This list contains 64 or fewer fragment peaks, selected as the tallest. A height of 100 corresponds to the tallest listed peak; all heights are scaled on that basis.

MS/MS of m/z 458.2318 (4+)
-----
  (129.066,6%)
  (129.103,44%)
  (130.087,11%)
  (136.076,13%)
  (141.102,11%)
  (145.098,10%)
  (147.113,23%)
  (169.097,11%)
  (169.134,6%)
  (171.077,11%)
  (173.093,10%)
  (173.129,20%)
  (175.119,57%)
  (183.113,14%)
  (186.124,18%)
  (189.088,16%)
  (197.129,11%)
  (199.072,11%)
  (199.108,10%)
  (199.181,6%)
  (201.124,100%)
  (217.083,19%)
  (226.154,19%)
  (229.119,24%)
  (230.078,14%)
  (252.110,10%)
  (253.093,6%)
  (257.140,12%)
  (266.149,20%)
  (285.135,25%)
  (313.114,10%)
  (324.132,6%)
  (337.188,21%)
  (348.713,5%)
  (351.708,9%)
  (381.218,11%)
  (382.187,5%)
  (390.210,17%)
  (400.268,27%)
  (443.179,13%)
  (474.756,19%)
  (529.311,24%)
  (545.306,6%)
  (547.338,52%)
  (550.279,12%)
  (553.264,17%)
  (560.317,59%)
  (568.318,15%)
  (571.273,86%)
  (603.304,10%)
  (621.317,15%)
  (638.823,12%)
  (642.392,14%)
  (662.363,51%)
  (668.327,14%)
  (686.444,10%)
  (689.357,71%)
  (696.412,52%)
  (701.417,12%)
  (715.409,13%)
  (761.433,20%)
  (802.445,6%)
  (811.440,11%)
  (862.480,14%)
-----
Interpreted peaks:
ion	m/z
y1+ +R	175.12
y3+ +PK	400.27
y4+ +F	547.34
y5+ +D	662.36
y6+ +V	761.43
y6++	381.22
y7+ +T	862.48
b2+ +KP	226.15
b5+ +TED	571.27
b6+ +P	668.33
y11-H2O++	621.32
b5-H2O+	553.26
internal-PTED	443.18
Best candidate: KPTEDPANDTVDFPKR 0.99
Mods: none
Elemental formula: C79H124N22O28
Theoretical neutral mass: 1828.8955 Da
Matched intensity: 30%
Cleavages seen: 9 of 15
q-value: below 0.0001
Precursor neutral mass: 1828.898 Da

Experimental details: Sample species: Mus musculus. Sample details: strain: GAN-KP gastric cancer cells; material: extracellular vesicles from conditioned medium. Proteins were cut into peptides with trypsin. The mass spectrometer used for acquisition was Q Exactive.